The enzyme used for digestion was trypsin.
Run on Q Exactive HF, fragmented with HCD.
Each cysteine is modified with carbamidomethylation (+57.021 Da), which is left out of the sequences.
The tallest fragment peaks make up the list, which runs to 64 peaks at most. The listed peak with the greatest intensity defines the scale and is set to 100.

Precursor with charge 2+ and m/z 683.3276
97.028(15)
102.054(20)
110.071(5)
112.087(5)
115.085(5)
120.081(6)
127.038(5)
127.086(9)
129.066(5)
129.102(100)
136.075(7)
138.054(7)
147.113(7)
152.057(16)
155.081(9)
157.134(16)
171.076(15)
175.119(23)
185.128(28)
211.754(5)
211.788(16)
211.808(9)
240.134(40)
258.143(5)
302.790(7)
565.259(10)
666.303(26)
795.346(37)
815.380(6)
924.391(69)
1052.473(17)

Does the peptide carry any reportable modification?
No, none to report.

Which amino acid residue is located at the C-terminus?
R (arginine).

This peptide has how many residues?
Length: 12 residues.

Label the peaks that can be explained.
175.119: y1 +R | 565.259: y5 | 666.303: y6 +T | 795.346: y7 +E | 924.391: y8 +E | 1052.473: y9 +K | 185.128: b2 +LA | 157.134: a2 | 240.134: int(EK-18) | 258.143: int(EK) | 102.054: immonium E | 112.087: immonium R-17

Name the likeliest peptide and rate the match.
LAEKEETGMAMR
Confidence: 0.99